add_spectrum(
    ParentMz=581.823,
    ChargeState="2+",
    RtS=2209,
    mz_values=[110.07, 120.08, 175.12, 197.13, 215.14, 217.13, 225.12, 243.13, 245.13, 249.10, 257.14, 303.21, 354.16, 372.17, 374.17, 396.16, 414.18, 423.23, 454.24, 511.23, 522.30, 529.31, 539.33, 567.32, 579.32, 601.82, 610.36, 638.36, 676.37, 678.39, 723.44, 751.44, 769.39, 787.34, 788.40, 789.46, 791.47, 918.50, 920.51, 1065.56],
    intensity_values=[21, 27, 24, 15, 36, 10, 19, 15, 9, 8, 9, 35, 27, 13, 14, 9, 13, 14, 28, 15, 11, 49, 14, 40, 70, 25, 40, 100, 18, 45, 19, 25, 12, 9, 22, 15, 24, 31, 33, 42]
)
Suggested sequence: ELELVGVGYR[+28.0313] [35%]
Precursor neutral mass: 1161.631 Da
Peak annotations:
y3 423.23
y4 522.30
y5 579.32
y6 678.39
y7 791.47
y8 920.51
b2 243.13
b3 372.17
b2-H2O 225.12
b3-H2O 354.16
a2 215.14

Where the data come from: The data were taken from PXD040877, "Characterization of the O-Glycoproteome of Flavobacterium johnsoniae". Taxonomy: Flavobacterium johnsoniae UW101. Recorded for this sample: strain: UW101; material: soluble fraction; extract: SDS-PAGE gel bands, trypsin digest. The protease here was trypsin. The spectra were recorded on Orbitrap Fusion Lumos.